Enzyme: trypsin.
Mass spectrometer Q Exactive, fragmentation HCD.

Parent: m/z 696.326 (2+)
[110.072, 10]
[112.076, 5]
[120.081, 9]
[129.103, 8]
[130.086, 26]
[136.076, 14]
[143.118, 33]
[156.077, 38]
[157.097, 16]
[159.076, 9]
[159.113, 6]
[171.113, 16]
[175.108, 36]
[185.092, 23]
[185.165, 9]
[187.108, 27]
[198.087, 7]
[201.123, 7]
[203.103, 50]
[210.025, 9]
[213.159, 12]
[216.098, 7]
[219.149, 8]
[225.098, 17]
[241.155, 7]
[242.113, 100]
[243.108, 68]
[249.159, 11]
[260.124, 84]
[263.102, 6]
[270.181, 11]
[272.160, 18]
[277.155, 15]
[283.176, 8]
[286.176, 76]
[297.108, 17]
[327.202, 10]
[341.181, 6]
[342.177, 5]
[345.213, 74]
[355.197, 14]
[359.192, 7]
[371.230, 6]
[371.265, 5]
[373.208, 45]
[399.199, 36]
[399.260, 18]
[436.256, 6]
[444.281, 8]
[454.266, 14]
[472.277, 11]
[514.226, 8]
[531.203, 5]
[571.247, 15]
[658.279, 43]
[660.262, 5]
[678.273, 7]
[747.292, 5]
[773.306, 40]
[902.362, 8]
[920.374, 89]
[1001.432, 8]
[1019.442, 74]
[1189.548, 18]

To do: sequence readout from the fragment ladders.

Taking the precursor at m/z 696.326 with its charge of 2+, we get a neutral mass of 1390.637 Da.

Series: y; read from: C-terminus; start: water plus a proton (19.018):
y1 156.077: +137.059 = H
y2 243.108: +87.031 = S
y3 342.177: +99.069 = V
y4 399.199: +57.022 = G
y5 514.226: +115.027 = D
y6 571.247: +57.021 = G
y7 658.279: +87.032 = S
y8 773.306: +115.027 = D
y9 920.374: +147.068 = F
y10 1019.442: +99.068 = V
y12 1189.548: +170.106 = a gap (could be A + V, or G + L/I, in either order)
Remainder from the last y ion to MH+: 202.10 = a gap (could be A + M, or T + T, in either order)

From the N-terminus, the b series, with one proton (1.007) as its origin:
b2 203.103: +202.096 = a gap (could be A + M, or T + T, in either order)
b3 260.124: +57.021 = G
b4 373.208: +113.084 = L/I
b5 472.277: +99.069 = V

So far the sequence reads {202.096}GLVFDSGDGVSH, with masses in place of the unread parts. Any L could be I.

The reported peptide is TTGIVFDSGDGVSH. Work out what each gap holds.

TT accounts for the 202.096 gap (calc. 202.095).
The whole peptide comes to 1390.636 Da, against 1390.637 measured.

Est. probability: 99%
Peak labels:
- 242.113: b3-H2O+
- 920.374: y9+
- 260.124: b3+
- 1019.442: y10+
- 345.213: a4+
- 243.108: y2+
- 203.103: b2+
- 373.208: b4+
- 658.279: y7+
- 773.306: y8+
- 156.077: y1+
- 175.108: a2+
- 399.199: y4+
- 143.118: int GI-CO
- 187.108: int VS
- 185.092: b2-H2O+
- 272.160: int TGI
- 1189.548: y12+
- 225.098: y2-H2O+
- 157.097: int GV
- 171.113: int GI
- 571.247: y6+
- 454.266: b5-H2O+
- 355.197: b4-H2O+
- 213.159: int IV
- 270.181: int GIV
- 472.277: b5+
- 110.072: imm H
- 159.076: int TG
- 120.081: imm F
- 185.165: int IV-CO
- 1001.432: y10-H2O+
- 514.226: y5+
- 902.362: y9-H2O+
- 444.281: a5+
- 129.103: int GV-CO
- 263.102: int FD
- 371.230: int TGIV
- 159.113: int VS-CO
- 342.177: y3+